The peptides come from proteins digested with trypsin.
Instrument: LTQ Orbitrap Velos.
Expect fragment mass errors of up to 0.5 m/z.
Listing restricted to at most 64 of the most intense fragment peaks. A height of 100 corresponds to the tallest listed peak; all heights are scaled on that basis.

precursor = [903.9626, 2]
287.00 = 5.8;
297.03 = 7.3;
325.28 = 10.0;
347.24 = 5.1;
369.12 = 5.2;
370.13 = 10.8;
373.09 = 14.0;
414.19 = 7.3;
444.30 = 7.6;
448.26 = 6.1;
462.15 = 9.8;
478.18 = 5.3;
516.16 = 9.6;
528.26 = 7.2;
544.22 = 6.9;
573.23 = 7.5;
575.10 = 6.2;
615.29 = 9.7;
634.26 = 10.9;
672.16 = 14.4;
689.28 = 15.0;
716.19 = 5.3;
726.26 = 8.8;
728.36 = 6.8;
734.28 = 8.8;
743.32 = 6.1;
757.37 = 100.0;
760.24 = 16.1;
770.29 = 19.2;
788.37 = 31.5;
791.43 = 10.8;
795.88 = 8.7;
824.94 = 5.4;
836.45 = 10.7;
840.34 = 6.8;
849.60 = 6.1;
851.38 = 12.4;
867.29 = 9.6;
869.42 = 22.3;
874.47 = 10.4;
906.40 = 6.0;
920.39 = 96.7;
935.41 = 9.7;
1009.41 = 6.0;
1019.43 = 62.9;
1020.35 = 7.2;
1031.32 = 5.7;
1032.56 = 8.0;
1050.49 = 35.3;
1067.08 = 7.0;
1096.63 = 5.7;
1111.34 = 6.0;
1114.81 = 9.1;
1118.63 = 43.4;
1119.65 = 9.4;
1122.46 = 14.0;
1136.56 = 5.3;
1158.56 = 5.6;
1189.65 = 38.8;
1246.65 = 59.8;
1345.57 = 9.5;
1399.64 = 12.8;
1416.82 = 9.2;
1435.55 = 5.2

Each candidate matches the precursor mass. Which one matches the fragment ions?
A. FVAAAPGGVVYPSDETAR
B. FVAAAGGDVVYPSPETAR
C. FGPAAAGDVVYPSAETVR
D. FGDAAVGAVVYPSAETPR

(D)
How many b and y ions does each candidate match? 5 for A, 9 for B, 3 for C and 14 for D.

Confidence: very high
Labelled peaks: y7 at 757.37 | y8 at 920.39 | y9 at 1019.43 | y12 at 1246.65 | y10 at 1118.63 | y11 at 1189.65 | b11 at 1050.49 | b9 at 788.37 | b10-18 at 869.42 | b9-18 at 770.29 | b8 at 689.28 | b4-18 or y3 at 373.09 | y14-17 at 1399.64 | b5 at 462.15 | y13 at 1345.57 | y10 iso1 at 1119.65 | y14 at 1416.82 | b11-18 at 1032.56 | b5-18 at 444.30 | y5 at 573.23 | y9 iso1 at 1020.35 | b6-17 at 544.22